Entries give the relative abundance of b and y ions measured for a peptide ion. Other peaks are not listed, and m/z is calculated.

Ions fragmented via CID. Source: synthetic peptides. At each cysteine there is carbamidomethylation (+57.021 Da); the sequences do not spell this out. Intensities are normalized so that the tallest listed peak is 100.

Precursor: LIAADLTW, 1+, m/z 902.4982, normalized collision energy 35
298.213   2 b3
306.145   2 y2
369.250   2 b4
484.277   28 b5
534.256   4 y4
597.361   51 b6
605.293   9 y5
676.330   22 y6
698.408   100 b7
789.414   2 y7

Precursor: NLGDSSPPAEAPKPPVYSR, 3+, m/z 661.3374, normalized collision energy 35
228.134   5 b2
285.156   1 b3
400.183   2 b4
487.215   2 b5
574.247   3 b6
704.883   18 y13^2
748.399   13 y14^2
791.915   13 y15^2
849.428   12 y16^2
877.939   100 y17^2

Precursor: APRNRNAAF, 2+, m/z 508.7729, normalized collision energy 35
166.086   31 y1
169.097   6 b2
237.123   31 y2
289.656   12 y5^2
298.175   50 b5^2
308.160   12 y3
325.198   25 b3
346.677   50 y6^2
355.196   62 b6^2
390.715   81 b7^2
424.728   69 y7^2
426.233   100 b8^2
439.241   6 b4
473.254   31 y8^2
578.305   31 y5
595.342   12 b5
692.347   81 y6

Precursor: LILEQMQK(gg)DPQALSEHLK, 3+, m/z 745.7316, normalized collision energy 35
227.175   10 b2
260.197   2 y2
340.259   7 b3
397.256   5 y3
399.229   2 y7^2
463.259   2 y8^2
469.302   11 b4
511.785   89 y9^2
526.298   7 y4
549.802   2 b8^2
569.299   35 y10^2
597.361   10 b5
607.316   12 b9^2
613.330   30 y5
655.842   5 b10^2
690.367   28 y11^2
719.872   7 b11^2
726.414   46 y6
728.401   41 b6
754.397   4 y12^2
755.390   4 b12^2
797.452   29 y7
811.932   8 b13^2
819.917   47 y13^2
855.448   4 b14^2
856.460   11 b7
883.946   36 y14^2
919.969   5 b15^2
925.510   6 y8
948.468   72 y15^2
988.499   16 b16^2
1005.010   100 y16^2
1022.563   34 y9
1045.041   7 b17^2
1061.552   7 y17^2
1098.598   11 b8
1137.590   8 y10
1213.625   33 b9

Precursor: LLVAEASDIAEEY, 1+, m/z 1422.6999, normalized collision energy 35
526.324   2 b5
597.361   6 b6
684.393   5 b7
739.314   2 y6
799.420   30 b8
826.346   3 y7
897.384   3 y8
912.504   62 b9
983.541   34 b10
1026.426   3 y9
1097.463   5 y10
1112.583   48 b11
1196.532   5 y11
1241.626   100 b12

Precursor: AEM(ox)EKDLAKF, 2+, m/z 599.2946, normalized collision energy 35
201.087   6 b2
294.181   18 y2
348.122   4 b3
365.218   7 y3
417.189   10 b7^2
425.737   1 y7^2
452.708   4 b8^2
477.165   14 b4
478.302   24 y4
499.255   39 y8^2
516.755   25 b9^2
563.776   5 y9^2
593.329   4 y5
605.260   3 b5
720.287   27 b6
721.424   16 y6
833.371   20 b7
850.467   8 y7
904.408   100 b8
997.502   5 y8
1032.503   5 b9

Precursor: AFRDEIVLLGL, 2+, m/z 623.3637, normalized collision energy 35
189.123   4 y2
302.207   9 y3
375.214   2 b3
415.292   12 y4
416.222   4 b7^2
472.764   26 b8^2
490.241   2 b4
514.360   8 y5
529.306   100 b9^2
557.816   54 b10^2
587.845   4 y10^2
732.367   9 b6
756.487   2 y7
831.436   28 b7
944.520   47 b8
1057.604   11 b9
1114.625   4 b10

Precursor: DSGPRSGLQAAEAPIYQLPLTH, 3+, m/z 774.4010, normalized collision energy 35
257.124   3 y2
370.208   1 y3
385.693   2 b8^2
449.723   6 b9^2
467.261   38 y4
485.241   7 b10^2
492.779   2 y8^2
513.242   8 b5
520.760   18 b11^2
541.306   64 y9^2
576.824   22 y10^2
580.345   17 y5
585.281   42 b12^2
600.274   9 b6
620.799   71 b13^2
641.346   4 y11^2
657.295   3 b7
669.326   10 b14^2
676.864   3 y12^2
708.404   16 y6
712.383   6 y13^2
725.868   30 b15^2
807.400   23 b16^2
832.954   3 y15^2
861.465   2 y16^2
871.467   56 y7
898.438   9 b9
927.971   100 b18^2
969.475   16 b10
976.497   7 b19^2
983.031   8 y18^2
984.551   5 y8
1031.558   1 y19^2
1033.039   3 b20^2
1040.512   5 b11
1081.604   94 y9
1083.563   24 b21^2
1152.641   13 y10
1169.555   9 b12
1240.592   29 b13
1281.684   7 y11

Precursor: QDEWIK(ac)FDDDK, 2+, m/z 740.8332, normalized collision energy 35
244.093   3 b2
262.140   6 y2
373.135   6 b3
377.167   7 y3
492.194   24 y4
554.769   7 y8^2
559.215   7 b4
610.267   2 b9^2
619.290   1 y9^2
639.262   70 y5
667.780   2 b10^2
672.299   14 b5
676.804   3 y10^2
809.368   100 y6
842.404   12 b6
922.452   43 y7
989.473   6 b7
1104.500   5 b8
1108.531   17 y8
1219.527   5 b9
1237.573   10 y9
1334.554   7 b10
1352.600   3 y10

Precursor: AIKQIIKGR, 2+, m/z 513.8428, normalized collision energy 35
175.119   18 y1
185.128   3 b2
232.140   14 y2
293.705   2 y5^2
313.223   59 b3
357.735   11 y6^2
360.235   21 y3
398.276   4 b7^2
421.782   100 y7^2
441.282   31 b4
473.319   49 y4
478.324   21 y8^2
554.366   13 b5
586.404   54 y5
667.450   13 b6
714.462   78 y6
795.545   4 b7
842.557   18 y7
852.567   9 b8

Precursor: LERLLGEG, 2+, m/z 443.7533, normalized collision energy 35
205.082   4 y2
243.134   12 b2
262.103   22 y3
313.205   2 b5^2
341.716   4 b6^2
375.187   8 y4
387.211   1 y7^2
399.235   9 b3
406.237   100 b7^2
488.271   5 y5
512.319   14 b4
625.403   86 b5
644.373   26 y6
682.425   21 b6
773.415   5 y7
811.467   3 b7

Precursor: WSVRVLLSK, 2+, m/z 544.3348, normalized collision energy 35
234.145   25 y2
274.119   3 b2
347.229   16 y3
358.245   4 y6^2
371.224   4 b6^2
373.187   3 b3
407.779   6 y7^2
427.766   3 b7^2
451.295   34 y8^2
460.313   11 y4
471.282   9 b8^2
529.288   24 b4
559.381   9 y5
628.357   12 b5
715.482   10 y6
741.441   38 b6
814.551   12 y7
854.525   100 b7
901.583   13 y8
941.557   66 b8